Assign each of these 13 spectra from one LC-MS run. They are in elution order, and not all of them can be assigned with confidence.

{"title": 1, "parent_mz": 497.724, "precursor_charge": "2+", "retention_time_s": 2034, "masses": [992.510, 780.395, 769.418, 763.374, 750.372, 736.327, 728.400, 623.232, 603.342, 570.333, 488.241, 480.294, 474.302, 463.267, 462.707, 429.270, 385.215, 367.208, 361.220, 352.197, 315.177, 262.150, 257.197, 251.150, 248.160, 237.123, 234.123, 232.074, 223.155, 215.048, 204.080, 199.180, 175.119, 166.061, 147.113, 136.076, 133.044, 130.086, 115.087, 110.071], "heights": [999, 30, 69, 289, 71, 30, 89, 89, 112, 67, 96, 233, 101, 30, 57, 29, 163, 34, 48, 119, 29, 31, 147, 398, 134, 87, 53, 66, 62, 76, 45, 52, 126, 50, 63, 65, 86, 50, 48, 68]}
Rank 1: AC[+57.0215]C[+57.0215]ELVSR
Probability correct: 0.99
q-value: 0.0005
Observed mass: 993.433 Da
Ions assigned:
ion	m/z
Imm-C(cam)	133.044
y1	175.119
a2	204.080
b2	232.074
y2	262.150
y3	361.220
y4	474.302
y5	603.342
y6	763.374

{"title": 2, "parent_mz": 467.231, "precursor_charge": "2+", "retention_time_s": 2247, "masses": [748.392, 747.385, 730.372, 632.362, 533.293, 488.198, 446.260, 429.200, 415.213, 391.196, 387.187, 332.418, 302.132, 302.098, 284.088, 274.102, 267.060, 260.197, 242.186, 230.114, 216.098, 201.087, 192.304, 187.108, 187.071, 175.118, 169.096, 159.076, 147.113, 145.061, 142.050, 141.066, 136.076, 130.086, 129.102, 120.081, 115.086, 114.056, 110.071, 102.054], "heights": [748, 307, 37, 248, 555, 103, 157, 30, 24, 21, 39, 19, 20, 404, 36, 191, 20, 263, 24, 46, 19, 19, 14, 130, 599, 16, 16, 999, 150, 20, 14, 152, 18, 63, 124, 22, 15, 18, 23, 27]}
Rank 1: DADVSGELK
Probability correct: 0.99
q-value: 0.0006
Observed mass: 932.447 Da
Ions assigned:
ion	m/z
Imm-E	102.054
y1-H2O	129.102
y1-NH3	130.086
internal SG	145.061
y1	147.113
a2	159.076
internal VS-H2O	169.096
b2	187.071
internal VS	187.108
y2-H2O	242.186
y2	260.197
a3	274.102
b3-H2O	284.088
b3	302.098
internal DVS	302.132
internal SGEL	387.187
y4	446.260
b5	488.198
y5	533.293
y6	632.362
y7	747.385

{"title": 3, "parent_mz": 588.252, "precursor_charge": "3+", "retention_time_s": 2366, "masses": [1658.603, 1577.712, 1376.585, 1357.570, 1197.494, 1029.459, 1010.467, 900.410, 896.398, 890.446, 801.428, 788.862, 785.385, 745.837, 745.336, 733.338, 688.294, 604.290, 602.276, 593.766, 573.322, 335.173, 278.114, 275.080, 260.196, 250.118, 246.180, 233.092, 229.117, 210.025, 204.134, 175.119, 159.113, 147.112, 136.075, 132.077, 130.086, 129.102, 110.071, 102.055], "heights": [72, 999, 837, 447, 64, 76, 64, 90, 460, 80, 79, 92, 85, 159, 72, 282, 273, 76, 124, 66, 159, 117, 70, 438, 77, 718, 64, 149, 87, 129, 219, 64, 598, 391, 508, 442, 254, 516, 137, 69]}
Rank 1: NC[+57.0215]IGDGHSQSADSVMGK
Probability correct: 0.90
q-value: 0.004
Protein: AT25667p (CG5122, Q8MSL6)
Protein positions: 156-172
Species: Drosophila melanogaster
Observed mass: 1761.734 Da
Ions assigned:
ion	m/z
Imm-H	110.071
y1-H2O	129.102
y1-NH3	130.086
y1	147.112
y2	204.134
b2	275.080
y3	335.173
y12-NH3++	593.766
y12++	602.276
y14++	688.294
y14-H2O	1357.570

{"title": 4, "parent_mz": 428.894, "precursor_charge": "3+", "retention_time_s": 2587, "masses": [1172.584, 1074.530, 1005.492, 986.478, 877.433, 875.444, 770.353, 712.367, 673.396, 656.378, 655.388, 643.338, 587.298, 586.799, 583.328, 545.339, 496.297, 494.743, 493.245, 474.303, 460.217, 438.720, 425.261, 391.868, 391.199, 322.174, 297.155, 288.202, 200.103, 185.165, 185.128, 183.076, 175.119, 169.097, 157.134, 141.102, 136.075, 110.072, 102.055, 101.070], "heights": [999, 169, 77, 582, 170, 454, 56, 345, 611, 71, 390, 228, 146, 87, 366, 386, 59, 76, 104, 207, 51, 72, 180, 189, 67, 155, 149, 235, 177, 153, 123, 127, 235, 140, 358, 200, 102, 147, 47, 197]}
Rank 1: IPAQYESAHLR
Probability correct: 0.99
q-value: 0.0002
Observed mass: 1283.660 Da
Ions assigned:
ion	m/z
Imm-Q	101.070
Imm-E	102.055
Imm-H	110.072
Imm-Y	136.075
y1	175.119
y2	288.202
internal PAQ	297.155
y10+++	391.199
y3	425.261
internal PAQY	460.217
y8-H2O++	493.245
y4	496.297
y5	583.328
y6	712.367
y7	875.444
y9	1074.530

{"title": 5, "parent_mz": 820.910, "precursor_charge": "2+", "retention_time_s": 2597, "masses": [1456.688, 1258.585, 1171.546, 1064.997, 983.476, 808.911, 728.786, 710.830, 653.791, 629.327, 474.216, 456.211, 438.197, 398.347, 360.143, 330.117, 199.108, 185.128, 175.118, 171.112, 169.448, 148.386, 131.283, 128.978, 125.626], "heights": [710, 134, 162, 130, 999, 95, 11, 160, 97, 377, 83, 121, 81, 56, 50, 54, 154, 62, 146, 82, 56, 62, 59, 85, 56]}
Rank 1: IAPTSSTPQEPIEDR
Probability correct: 0.90
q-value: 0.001
Observed mass: 1639.805 Da
Ions assigned:
ion	m/z
internal PT-CO	171.112
y1	175.118
b2	185.128
internal PT	199.108
internal TPQE	456.211
internal PTSST	474.216
y5	629.327
y8	983.476
y10	1171.546
y11	1258.585
y13	1456.688

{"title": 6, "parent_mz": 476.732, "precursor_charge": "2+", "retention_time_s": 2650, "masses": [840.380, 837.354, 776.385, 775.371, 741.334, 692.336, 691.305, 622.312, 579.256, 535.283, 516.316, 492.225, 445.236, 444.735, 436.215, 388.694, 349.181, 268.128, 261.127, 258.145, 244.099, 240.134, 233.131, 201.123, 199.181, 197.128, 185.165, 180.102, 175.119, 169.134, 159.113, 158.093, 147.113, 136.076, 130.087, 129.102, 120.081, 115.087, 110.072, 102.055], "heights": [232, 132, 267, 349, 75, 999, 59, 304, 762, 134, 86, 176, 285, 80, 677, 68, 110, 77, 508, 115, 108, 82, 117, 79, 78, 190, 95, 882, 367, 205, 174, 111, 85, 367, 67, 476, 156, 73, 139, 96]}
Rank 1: IM[+15.9949]ISGMER
Probability correct: 0.99
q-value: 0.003
Protein: Male fertility factor kl3 (kl-3, A8Y5B7)
Protein positions: 497-504
Species: Drosophila melanogaster
Observed mass: 951.449 Da
Ions assigned:
ion	m/z
Imm-E	102.055
y1-NH3	158.093
y1	175.119
b2-CH4SO	197.128
a2	233.131
internal ISG-H2O	240.134
internal ISG	258.145
b2	261.127
precursor-CH4SO++	444.735
y4	492.225
y5	579.256
y6	692.336

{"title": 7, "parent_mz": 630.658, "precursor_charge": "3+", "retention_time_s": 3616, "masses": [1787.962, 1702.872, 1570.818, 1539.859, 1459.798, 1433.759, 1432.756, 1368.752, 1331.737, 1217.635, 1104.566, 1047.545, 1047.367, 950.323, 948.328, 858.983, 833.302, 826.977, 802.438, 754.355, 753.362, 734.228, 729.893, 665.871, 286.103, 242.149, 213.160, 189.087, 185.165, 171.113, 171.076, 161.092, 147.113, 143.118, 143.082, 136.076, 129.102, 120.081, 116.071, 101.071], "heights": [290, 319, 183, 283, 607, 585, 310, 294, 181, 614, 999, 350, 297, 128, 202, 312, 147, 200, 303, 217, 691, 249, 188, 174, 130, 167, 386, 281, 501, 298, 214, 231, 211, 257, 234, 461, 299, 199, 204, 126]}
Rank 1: STDQGAILGPGAVKDDFAK
Probability correct: 0.90
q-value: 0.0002
Observed mass: 1888.952 Da
Ions assigned:
ion	m/z
Imm-Q	101.071
Imm-F	120.081
y1-H2O	129.102
y1	147.113
a2	161.092
b2-H2O	171.076
b2	189.087
internal GAI	242.149
b3-H2O	286.103
y13++	665.871
y15++	729.893
y10	1047.545
y11	1104.566

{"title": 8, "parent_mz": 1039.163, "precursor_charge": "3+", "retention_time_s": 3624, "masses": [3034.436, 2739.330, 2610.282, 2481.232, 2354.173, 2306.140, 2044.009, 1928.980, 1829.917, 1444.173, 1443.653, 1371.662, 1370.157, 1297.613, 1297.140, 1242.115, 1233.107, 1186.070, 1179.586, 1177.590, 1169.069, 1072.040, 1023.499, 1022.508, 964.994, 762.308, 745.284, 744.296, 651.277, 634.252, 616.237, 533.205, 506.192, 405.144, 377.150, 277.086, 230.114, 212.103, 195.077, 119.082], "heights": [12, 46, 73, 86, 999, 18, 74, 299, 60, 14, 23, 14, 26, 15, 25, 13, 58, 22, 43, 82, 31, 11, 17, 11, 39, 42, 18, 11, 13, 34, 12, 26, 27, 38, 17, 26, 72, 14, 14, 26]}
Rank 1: TQM[+15.9949]EQQPNVDVRPQLAQC[+57.0215]QMELTQAR
Probability correct: 0.90
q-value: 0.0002
Observed mass: 3114.467 Da
Ions assigned:
ion	m/z
b2-H2O	212.103
b2	230.114
internal M[+15.9949]E	277.086
b3	377.150
internal QM[+15.9949]E	405.144
b4	506.192
internal QM[+15.9949]EQ	533.205
b5-H2O	616.237
b5	634.252
b6-H2O	744.296
b6-NH3	745.284
b6	762.308
y16++	964.994
y17++	1022.508
y18++	1072.040
y20-NH3++	1169.069
y20++	1177.590
y21-NH3++	1233.107
y22-NH3++	1297.140
y15	1829.917
y16	1928.980
y17	2044.009
y20	2354.173
y22	2610.282
y23	2739.330

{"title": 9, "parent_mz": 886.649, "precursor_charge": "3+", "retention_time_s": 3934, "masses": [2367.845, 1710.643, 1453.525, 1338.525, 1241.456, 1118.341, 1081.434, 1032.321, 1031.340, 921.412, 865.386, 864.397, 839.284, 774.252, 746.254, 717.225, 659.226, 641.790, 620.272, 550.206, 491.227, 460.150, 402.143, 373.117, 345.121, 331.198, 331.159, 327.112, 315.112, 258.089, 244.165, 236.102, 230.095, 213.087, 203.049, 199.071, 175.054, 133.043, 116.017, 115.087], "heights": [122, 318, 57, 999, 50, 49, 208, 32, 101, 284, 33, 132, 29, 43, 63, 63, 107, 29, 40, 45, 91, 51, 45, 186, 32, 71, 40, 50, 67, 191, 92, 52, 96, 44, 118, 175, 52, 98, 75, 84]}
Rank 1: [+42.0106]-C[+57.0215]SPC[+57.0215]GPC[+57.0215]SPC[+57.0215]DPC[+57.0215]C[+57.0215]GPFEC[+57.0215]SPK
Probability correct: 0.99
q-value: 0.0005
Protein: LP10995p (Mst98Cb, Q24404)
Protein positions: 2-23
Species: Drosophila melanogaster
Observed mass: 2656.925 Da
Ions assigned:
ion	m/z
Imm-C(cam)	133.043
a1	175.054
b1	203.049
internal DP	213.087
internal PC[+57.0215]-CO	230.095
y2	244.165
internal PC[+57.0215]	258.089
internal PC[+57.0215]G	315.112
internal SPC[+57.0215]-H2O	327.112
y3	331.198
internal SPC[+57.0215]	345.121
internal PC[+57.0215]D	373.117
internal SPC[+57.0215]G	402.143
internal SPC[+57.0215]D	460.150
y4	491.227
y5	620.272
internal PC[+57.0215]GPC[+57.0215]S	659.226
y7	864.397
y8	921.412
y9	1081.434
y10	1241.456
y11	1338.525
y14	1710.643

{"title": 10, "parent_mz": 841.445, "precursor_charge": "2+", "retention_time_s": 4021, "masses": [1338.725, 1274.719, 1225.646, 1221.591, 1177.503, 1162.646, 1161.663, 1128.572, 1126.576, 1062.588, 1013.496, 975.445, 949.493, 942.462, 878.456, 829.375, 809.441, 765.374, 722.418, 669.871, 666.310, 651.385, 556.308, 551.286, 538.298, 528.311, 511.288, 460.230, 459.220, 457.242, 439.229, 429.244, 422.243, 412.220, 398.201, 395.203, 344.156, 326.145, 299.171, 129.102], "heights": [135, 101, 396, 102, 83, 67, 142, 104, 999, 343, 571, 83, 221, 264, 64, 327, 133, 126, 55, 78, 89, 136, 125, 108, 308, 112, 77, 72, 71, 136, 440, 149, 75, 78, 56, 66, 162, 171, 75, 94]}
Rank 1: GTGGALVLALYDEM[+15.9949]KK
Probability correct: 0.99
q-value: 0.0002
Protein: ADP/ATP translocase (Ant2, O62526)
Protein positions: 290-305
Species: Drosophila melanogaster
Observed mass: 1680.875 Da
Ions assigned:
ion	m/z
y1-H2O	129.102
internal GGAL	299.171
b5-H2O	326.145
b5	344.156
y3	422.243
a6	429.244
b6-H2O	439.229
b6	457.242
a7	528.311
b7-H2O	538.298
y4	551.286
b7	556.308
b8-H2O	651.385
y5	666.310
y11++	669.871
b9-H2O	722.418
y6-CH4SO	765.374
precursor-CH4SO++	809.441
y6	829.375
y7-CH4SO	878.456
y7	942.462
y8-CH4SO	949.493
y8	1013.496
y9-CH4SO	1062.588
y9	1126.576
y10	1225.646
y11	1338.725

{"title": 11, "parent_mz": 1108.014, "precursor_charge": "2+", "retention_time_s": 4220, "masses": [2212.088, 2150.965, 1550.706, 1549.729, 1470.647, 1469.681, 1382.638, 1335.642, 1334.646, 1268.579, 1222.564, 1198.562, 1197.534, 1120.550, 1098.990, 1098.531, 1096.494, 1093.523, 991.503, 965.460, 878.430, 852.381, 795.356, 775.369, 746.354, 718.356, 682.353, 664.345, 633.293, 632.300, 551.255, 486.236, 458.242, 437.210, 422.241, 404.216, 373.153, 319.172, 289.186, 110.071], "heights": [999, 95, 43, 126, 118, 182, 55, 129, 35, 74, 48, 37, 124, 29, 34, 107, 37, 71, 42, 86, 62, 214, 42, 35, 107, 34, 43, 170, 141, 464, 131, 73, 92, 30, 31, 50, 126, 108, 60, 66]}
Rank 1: GPM[+15.9949]AIM[+15.9949]ISNATMLGYPTDSGR
Probability correct: 0.99
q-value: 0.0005
Protein: Male fertility factor kl3 (kl-3, A8Y5B7)
Protein positions: 101-121
Species: Drosophila melanogaster
Observed mass: 2214.013 Da
Ions assigned:
ion	m/z
y3	319.172
b4	373.153
b5-CH4SO	422.241
a5	458.242
b5	486.236
y6	632.300
b7-CH4SO	682.353
a7	718.356
b7	746.354
y7	795.356
y8	852.381
y9	965.460
y10	1096.494
precursor-H2O++	1098.990
y11	1197.534
y12	1268.579
y13	1382.638
y14	1469.681

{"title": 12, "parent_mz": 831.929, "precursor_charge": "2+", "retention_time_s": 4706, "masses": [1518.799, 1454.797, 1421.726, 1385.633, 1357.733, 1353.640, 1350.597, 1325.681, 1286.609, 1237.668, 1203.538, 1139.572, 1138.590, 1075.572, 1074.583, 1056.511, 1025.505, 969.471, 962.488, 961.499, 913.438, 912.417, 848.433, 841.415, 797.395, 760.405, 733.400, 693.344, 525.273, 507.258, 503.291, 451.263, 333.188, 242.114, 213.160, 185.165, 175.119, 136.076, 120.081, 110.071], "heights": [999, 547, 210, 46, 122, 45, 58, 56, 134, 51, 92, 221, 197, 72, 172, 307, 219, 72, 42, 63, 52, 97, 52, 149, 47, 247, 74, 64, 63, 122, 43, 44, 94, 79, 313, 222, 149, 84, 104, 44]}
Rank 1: SGPPSVLIDM[+15.9949]FGISAR
Probability correct: 0.99
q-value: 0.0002
Protein: transketolase (Tkt, Q9VHN7)
Protein positions: 599-614
Species: Drosophila melanogaster
Observed mass: 1661.843 Da
Ions assigned:
ion	m/z
Imm-F	120.081
y1	175.119
b3	242.114
y3	333.188
y5	503.291
b6-H2O	507.258
b6	525.273
y7-CH4SO	733.400
y7	797.395
y8	912.417
y9	1025.505
y10	1138.590
y11	1237.668
y13	1421.726
y14-CH4SO	1454.797
y14	1518.799
Likely co-fragmented peptide: VLVFM[+15.9949]SQFNEYIR, charge 2, m/z 831.42; its peaks: b2 213.160, y3 451.263, y6 841.415, y8 1056.511, y9 1203.538

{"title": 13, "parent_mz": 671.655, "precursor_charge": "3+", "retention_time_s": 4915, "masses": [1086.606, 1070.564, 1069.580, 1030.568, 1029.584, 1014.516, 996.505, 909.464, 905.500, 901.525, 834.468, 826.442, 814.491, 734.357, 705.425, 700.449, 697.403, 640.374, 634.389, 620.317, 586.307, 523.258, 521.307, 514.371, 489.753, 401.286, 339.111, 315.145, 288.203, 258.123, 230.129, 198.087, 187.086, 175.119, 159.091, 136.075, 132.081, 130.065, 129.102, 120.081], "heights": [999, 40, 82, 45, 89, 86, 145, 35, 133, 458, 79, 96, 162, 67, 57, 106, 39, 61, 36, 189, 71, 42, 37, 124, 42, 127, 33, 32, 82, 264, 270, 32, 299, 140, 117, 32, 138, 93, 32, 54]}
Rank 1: LDPTC[+57.0215]SIFITMNPGYAGR
Probability correct: 0.60
Observed mass: 2011.943 Da
Ions assigned:
ion	m/z
Imm-F	120.081
Imm-Y	136.075
y1	175.119
y5	523.258
y6	620.317
y7	734.357
Likely co-fragmented peptide: AWGQSNWLLLR, charge 2, m/z 672.37; its peaks: b2 258.123, y2 288.203, b3 315.145, y3 401.286, y4 514.371, y5 700.449, y6 814.491, y7 901.525, y8 1029.584, y9 1086.606

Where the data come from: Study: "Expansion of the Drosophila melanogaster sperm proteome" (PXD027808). The biological material was derived from Drosophila melanogaster. Sperm in LDS buffer with reducing agent, 1D SDS-PAGE, in-gel trypsin digestion; nano C18 EASY-spray column, 120 min acetonitrile gradient; Q Exactive, data-dependent Top 20 MS/MS. Recorded for this sample: strain: w1118; material: sperm from seminal vesicles; time: 7 days old; medium: cornmeal medium. The peptides come from proteins digested with trypsin. The experiment used Q Exactive as its mass spectrometer.